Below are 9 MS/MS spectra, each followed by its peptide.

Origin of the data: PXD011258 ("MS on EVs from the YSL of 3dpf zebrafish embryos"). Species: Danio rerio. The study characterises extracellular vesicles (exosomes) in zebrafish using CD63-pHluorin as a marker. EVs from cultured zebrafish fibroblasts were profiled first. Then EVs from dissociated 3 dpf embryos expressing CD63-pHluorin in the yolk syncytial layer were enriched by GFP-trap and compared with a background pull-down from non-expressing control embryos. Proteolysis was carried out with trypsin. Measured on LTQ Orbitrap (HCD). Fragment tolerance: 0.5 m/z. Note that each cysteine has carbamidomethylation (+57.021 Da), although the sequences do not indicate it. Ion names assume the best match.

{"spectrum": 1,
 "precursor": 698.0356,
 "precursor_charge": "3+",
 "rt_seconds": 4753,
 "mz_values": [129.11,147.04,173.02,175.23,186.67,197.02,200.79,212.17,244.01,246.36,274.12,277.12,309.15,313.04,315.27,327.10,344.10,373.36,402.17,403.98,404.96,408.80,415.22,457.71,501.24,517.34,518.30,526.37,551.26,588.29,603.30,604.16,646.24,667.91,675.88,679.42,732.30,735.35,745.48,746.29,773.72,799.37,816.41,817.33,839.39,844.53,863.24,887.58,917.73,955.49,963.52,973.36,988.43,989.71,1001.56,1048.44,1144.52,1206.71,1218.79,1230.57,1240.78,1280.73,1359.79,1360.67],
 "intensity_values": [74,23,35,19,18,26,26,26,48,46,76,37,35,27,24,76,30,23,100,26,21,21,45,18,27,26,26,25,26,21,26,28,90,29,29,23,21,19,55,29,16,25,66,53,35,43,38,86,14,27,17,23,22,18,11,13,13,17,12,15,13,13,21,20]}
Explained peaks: y_1 = 147.04 | y_3 = 402.17 | y_4 = 517.34 | y_5 = 646.24 | y_6 = 745.48 | y_6++ = 373.36 | y_7 = 816.41 | y_7++ = 408.80 | y_8 = 887.58 | y_9 = 988.43 | y_10++ = 551.26 | y_11 = 1230.57 | y_12 = 1359.79 | b_10++ = 603.30 | y_1-H2O = 129.11 | y_7-NH3 = 799.37 | b_3-H2O = 327.10 | b_5-NH3 = 588.29 | a_8 = 963.52 | y_6 M+1 = 746.29 | y_12 M+1 = 1360.67
Peptide call: ESQFLKEELTAAVEDVRK
Probability: 99%
Modified residues: none
Bonds covered: 11 of 17
Protein's organism: Danio rerio

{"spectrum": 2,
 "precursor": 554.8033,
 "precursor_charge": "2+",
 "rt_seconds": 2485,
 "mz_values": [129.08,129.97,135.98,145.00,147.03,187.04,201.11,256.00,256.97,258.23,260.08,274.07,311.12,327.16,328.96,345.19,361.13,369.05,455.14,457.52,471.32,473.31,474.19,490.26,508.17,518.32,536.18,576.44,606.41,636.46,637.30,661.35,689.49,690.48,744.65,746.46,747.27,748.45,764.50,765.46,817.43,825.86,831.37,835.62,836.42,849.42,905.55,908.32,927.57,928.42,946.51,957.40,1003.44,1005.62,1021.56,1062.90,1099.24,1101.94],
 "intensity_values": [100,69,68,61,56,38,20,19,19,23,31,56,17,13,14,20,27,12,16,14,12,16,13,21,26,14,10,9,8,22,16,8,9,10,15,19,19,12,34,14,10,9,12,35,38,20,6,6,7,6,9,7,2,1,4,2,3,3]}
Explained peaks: y_1 = 147.03 | y_2 = 260.08 | y_3 = 361.13 | y_4 = 508.17 | y_5 = 636.46 | y_6 = 764.50 | y_7 = 835.62 | y_9 = 1021.56 | b_2 = 145.00 | b_3 = 274.07 | b_4 = 345.19 | b_5 = 473.31 | b_8 = 849.42 | y_1-H2O = 129.08 | y_4-H2O = 490.26 | y_6-H2O = 746.46 | y_7-H2O = 817.43 | y_8-H2O = 946.51 | y_9-H2O = 1003.44 | b_3-H2O = 256.00 | b_4-H2O = 327.16 | b_5-H2O = 455.14 | b_8-H2O = 831.37 | y_6 M+1 = 765.46
Peptide call: SGEAQKFTLK
Probability: 99%
Modified residues: none
Bonds covered: 9 of 9

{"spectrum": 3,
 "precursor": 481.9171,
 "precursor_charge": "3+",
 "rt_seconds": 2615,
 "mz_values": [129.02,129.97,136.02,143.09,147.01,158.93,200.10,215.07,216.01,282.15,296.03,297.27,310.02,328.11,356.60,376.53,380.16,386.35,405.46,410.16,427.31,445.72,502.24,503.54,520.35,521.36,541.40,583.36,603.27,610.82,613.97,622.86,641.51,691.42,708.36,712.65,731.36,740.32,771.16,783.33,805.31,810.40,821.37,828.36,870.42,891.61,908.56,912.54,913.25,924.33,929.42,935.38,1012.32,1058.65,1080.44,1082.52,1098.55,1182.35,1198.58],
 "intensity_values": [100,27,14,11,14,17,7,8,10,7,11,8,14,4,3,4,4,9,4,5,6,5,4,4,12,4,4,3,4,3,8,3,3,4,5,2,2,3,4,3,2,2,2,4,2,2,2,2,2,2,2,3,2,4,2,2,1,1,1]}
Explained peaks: y_1 = 147.01 | y_2 = 310.02 | y_4 = 520.35 | y_7 = 828.36 | y_8 = 929.42 | y_9 = 1058.65 | y_10++ = 622.86 | b_2 = 200.10 | b_7 = 810.40 | b_8 = 924.33 | y_1-H2O = 129.02 | y_6++ or b_3 = 386.35 | imm(Y) = 136.02 | imm(W) = 158.93 | y_4 M+1 = 521.36
Peptide call: AKWETGHNPLYK
Probability: 99%
Modified residues: none
Bonds covered: 8 of 11
Protein's organism: Danio rerio

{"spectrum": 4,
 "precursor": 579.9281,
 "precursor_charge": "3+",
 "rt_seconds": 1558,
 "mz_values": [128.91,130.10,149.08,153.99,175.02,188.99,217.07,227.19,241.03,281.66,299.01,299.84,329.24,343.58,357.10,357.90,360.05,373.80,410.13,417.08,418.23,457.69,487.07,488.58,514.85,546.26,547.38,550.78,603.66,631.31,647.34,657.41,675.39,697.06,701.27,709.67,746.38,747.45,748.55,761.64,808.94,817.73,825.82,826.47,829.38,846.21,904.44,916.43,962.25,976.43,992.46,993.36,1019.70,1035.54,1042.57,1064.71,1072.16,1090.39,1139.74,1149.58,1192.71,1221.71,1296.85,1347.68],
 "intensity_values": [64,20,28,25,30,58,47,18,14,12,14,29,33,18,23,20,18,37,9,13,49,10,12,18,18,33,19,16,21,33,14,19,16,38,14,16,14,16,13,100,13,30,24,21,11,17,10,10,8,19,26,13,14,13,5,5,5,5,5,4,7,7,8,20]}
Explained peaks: y_1 = 175.02 | y_3 = 418.23 | y_4 = 546.26 | y_5 = 675.39 | y_6 = 746.38 | y_6++ = 373.80 | y_8 = 976.43 | y_11++ = 697.06 | y_12++ = 761.64 | y_13++ = 825.82 | b_2 = 217.07 | b_5 = 631.31 | b_8 = 992.46 | y_5-H2O = 657.41 | y_9-NH3 = 1090.39 | a_2 = 188.99 | b_8 M+1 = 993.36
Peptide call: SEEERMTEAEKNER
Probability: 99%
Modified residues: none
Bonds covered: 10 of 13
Protein's organism: Danio rerio

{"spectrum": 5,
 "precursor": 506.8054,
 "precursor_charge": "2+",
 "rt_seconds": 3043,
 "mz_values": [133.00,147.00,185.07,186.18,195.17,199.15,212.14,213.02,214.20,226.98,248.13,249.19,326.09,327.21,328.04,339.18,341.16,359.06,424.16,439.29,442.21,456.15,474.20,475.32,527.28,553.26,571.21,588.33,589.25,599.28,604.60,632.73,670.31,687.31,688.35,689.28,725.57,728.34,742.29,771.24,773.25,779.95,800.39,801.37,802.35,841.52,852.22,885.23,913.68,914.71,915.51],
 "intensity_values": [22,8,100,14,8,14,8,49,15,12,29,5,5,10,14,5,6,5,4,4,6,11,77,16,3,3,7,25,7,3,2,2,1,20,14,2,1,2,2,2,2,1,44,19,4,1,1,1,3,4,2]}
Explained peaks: y_1 = 147.00 | y_2 = 248.13 | y_4 = 474.20 | y_5 = 588.33 | y_6 = 687.31 | y_7 = 800.39 | b_2 = 213.02 | b_3 = 326.09 | y_3-H2O = 359.06 | y_4-H2O = 456.15 | y_5-NH3 = 571.21 | b_2-H2O = 195.17 | a_2 = 185.07 | y_4 M+1 = 475.32 | y_5 M+1 = 589.25 | y_7 M+1 = 801.37
Peptide call: VIIVNPETK
Probability: 99%
Modified residues: none
Bonds covered: 6 of 8
Protein's organism: Danio rerio

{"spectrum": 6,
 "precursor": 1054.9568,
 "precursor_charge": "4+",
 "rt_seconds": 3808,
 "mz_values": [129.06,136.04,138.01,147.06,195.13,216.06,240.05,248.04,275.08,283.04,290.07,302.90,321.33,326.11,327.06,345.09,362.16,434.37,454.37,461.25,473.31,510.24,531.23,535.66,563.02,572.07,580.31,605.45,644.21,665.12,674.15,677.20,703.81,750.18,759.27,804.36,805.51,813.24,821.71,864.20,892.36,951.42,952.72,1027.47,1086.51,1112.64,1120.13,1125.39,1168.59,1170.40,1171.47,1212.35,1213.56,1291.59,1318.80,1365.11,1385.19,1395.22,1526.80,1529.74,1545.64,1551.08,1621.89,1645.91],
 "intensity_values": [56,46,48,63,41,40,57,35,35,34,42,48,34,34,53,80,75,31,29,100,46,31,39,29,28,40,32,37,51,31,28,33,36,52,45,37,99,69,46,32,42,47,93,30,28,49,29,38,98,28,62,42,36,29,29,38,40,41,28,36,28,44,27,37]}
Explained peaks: y_1 = 147.06 | y_2 = 248.04 | y_3 = 362.16 | y_4 = 461.25 | y_7 = 804.36 | y_8 = 951.42 | y_10 = 1168.59 | b_4 = 531.23 | b_7 = 892.36 | b_14++ = 821.71 | y_1-H2O = 129.06 | imm(Y) = 136.04
Peptide call: YRNPSNCYGEESNAVCEKFSGELNNEGCFSQQVNTK
Probability: 90%
Modified residues: only the fixed ones
Bonds covered: 10 of 35
Protein's organism: Bos taurus

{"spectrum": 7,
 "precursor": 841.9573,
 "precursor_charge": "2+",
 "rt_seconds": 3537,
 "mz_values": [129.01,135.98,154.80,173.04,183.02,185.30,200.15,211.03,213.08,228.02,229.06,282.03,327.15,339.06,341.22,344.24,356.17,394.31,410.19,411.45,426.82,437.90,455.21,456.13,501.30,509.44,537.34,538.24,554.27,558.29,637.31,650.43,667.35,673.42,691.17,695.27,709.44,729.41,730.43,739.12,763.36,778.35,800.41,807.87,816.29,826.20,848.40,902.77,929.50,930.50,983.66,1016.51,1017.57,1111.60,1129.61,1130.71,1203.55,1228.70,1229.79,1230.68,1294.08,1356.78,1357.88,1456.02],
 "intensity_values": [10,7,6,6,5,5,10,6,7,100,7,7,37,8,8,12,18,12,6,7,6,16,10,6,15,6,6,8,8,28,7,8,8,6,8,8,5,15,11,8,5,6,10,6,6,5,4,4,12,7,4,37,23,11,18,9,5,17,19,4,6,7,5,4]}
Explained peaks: y_5 = 501.30 | y_6 = 558.29 | y_8 = 729.41 | y_9 = 800.41 | y_10 = 929.50 | y_11 = 1016.51 | y_12 = 1129.61 | y_13 = 1228.70 | y_14 = 1356.78 | b_2 = 228.02 | b_3 = 327.15 | b_4 = 455.21 | b_5 = 554.27 | b_6 = 667.35 | y_1-H2O = 129.01 | y_8-H2O++ = 356.17 | y_12-H2O = 1111.60 | b_2-NH3 = 211.03 | b_5-NH3 = 537.34 | b_6-NH3 = 650.43 | a_2 or y_2-H2O = 200.15 | y_10 M+1 = 930.50 | y_11 M+1 = 1017.57 | y_12 M+1 = 1130.71 | y_14 M+1 = 1357.88
Peptide call: VQVQVLSEAGNGPSVAK
Probability: 99%
Modified residues: none
Bonds covered: 10 of 16
Protein's organism: Danio rerio

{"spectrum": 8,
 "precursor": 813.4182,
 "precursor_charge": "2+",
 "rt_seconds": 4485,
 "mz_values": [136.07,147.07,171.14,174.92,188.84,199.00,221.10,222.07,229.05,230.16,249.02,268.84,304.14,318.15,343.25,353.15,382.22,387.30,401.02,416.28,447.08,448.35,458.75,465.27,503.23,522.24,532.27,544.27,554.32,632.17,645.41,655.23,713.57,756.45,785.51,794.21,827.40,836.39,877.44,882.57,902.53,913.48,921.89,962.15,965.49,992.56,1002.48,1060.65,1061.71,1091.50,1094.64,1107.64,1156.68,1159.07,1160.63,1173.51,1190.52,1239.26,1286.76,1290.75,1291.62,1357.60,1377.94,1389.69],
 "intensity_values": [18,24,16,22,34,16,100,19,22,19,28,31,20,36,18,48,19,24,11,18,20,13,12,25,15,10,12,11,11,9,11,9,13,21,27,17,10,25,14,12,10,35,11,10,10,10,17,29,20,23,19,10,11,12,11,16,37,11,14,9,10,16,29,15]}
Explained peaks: y_1 = 174.92 | y_3 = 416.28 | y_4 = 544.27 | y_6 = 785.51 | y_7 = 913.48 | y_8 = 1060.65 | y_10 = 1290.75 | y_11 = 1377.94 | b_2 = 249.02 | b_3-H2O = 318.15 | a_2 = 221.10 | y_8 M+1 = 1061.71
Peptide call: TFSTEFQLQQLQR
Probability: 99%
Modified residues: none
Bonds covered: 8 of 12
Protein's organism: Danio rerio

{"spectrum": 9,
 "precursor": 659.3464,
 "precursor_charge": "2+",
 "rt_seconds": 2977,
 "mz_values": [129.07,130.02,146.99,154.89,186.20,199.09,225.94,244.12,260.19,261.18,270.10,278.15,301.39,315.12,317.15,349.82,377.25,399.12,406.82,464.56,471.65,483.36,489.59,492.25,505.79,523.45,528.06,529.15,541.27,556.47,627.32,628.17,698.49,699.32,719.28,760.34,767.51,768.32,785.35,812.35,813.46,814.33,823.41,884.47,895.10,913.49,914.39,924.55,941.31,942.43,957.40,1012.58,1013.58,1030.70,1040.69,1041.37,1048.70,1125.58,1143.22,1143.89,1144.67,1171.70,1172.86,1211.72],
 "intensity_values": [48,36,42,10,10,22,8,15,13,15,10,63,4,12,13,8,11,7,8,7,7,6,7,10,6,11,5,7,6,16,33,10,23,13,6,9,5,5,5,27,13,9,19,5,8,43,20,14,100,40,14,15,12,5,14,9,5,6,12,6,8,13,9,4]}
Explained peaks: y_1 = 146.99 | y_2 = 278.15 | y_3 = 377.25 | y_9 = 1048.70 | b_2 = 270.10 | b_3 = 399.12 | b_4 = 528.06 | b_5 = 627.32 | b_6 = 698.49 | b_6++ = 349.82 | b_7 = 812.35 | b_7++ = 406.82 | b_8 = 941.31 | b_9 = 1040.69 | b_10 = 1171.70 | y_2-H2O = 260.19 | y_2-NH3 = 261.18 | y_10-NH3 = 1144.67 | b_8-NH3 = 924.55 | a_1 = 129.07 | b_5 M+1 = 628.17 | b_6 M+1 = 699.32 | b_7 M+1 = 813.46 | b_8 M+1 = 942.43 | b_10 M+1 = 1172.86
Peptide call: RIEEVANEVMK
Probability: 99%
Modified residues: none
Bonds covered: 9 of 10
Protein's organism: Danio rerio